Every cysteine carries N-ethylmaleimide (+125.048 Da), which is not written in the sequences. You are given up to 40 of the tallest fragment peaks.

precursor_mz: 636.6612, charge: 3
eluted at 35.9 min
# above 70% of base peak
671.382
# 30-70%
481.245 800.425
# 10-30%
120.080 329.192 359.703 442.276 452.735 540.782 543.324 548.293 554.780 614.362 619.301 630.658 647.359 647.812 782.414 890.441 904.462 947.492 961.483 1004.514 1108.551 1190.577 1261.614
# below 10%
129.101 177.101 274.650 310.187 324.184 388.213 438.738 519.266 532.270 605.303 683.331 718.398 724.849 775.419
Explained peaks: 120.080 -> imm. F; 274.650 -> b5++; 324.184 -> b6++; 329.192 -> y3+; 359.703 -> b7++; 388.213 -> b8++; 442.276 -> y4+; 452.735 -> b9++; 481.245 -> b10++; 519.266 -> int(PGQHV); 543.324 -> y5+; 548.293 -> b5+; 554.780 -> b11++; 614.362 -> y6+; 619.301 -> b12++; 630.658 -> prec-H2O+++; 647.359 -> b6+; 647.812 -> b13++; 671.382 -> y7+; 683.331 -> b14++; 718.398 -> b7+; 724.849 -> b15-H2O++; 775.419 -> b8+; 782.414 -> y8-H2O+; 800.425 -> y8+; 890.441 -> y18++; 904.462 -> b9+; 947.492 -> y9+; 961.483 -> b10+; 1004.514 -> y10+; 1108.551 -> b11+; 1190.577 -> y12+; 1261.614 -> y13+
Best match: KPGQHVAGEGFEGATLGPR
Match confidence: very high
Monoisotopic mass: 1906.9650 Da
Precursor mass error: -1.7 ppm
Backbone bonds with an ion: 13 of 18
Neutral mass: 1906.962 Da
Residues the ladder does not order: P2-H5, G17-R19

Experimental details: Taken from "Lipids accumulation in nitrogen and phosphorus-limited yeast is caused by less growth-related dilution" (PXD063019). Organisms in this study: Yarrowia lipolytica and Rhodotorula toruloides. The peptides result from digestion with trypsin. Acquired with HCD fragmentation.